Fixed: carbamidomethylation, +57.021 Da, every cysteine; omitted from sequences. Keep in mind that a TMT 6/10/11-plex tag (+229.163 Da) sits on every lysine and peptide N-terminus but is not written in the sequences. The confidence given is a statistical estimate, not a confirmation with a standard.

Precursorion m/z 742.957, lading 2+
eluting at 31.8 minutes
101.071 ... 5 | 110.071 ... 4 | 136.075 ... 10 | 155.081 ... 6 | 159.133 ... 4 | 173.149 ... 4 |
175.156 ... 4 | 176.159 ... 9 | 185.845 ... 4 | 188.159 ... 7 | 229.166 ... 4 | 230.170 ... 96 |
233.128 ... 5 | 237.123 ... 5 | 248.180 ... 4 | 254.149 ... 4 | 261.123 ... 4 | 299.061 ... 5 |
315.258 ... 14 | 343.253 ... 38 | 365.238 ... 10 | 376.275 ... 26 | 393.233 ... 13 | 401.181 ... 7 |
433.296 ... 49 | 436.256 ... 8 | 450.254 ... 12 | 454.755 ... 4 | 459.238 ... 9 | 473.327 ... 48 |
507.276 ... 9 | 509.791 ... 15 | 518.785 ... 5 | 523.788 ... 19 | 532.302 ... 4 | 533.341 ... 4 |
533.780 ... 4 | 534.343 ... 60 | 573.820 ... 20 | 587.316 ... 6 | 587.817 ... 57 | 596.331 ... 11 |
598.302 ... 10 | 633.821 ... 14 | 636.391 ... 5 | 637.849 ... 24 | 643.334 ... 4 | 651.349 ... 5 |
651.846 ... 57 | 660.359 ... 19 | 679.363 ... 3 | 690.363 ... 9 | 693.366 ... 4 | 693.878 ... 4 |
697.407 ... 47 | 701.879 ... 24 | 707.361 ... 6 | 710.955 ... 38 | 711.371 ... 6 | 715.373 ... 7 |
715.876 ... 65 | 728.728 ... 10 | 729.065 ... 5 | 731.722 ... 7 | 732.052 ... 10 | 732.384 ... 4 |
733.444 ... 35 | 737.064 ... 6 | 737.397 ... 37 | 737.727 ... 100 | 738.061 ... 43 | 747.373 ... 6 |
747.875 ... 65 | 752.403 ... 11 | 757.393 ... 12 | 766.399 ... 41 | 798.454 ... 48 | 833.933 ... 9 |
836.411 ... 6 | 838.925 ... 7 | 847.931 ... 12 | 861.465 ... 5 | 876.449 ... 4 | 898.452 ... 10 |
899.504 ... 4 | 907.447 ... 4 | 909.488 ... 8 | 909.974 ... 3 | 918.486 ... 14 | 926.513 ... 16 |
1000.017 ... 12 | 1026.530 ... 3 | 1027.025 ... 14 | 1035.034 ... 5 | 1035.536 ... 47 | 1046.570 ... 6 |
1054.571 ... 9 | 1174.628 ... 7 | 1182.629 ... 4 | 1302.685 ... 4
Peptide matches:
1. ILAAVAHGM[Oxidation]K | toss-up, 40%
Peak identities: intact tag (230.17), b1 (343.25), precursor-CH4SO^2 (710.96), y1 (376.28), a1 (315.26), Imm-H (110.07)

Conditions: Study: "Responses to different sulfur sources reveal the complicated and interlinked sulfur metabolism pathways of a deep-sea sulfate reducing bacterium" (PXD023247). The sample analysed here came from Oceanidesulfovibrio marinus. Recorded for this sample: run type: fraction series; strain: CS1; material: cells. The enzyme used for digestion was trypsin. Spectra were acquired by HCD fragmentation; the instrument was Q Exactive Plus.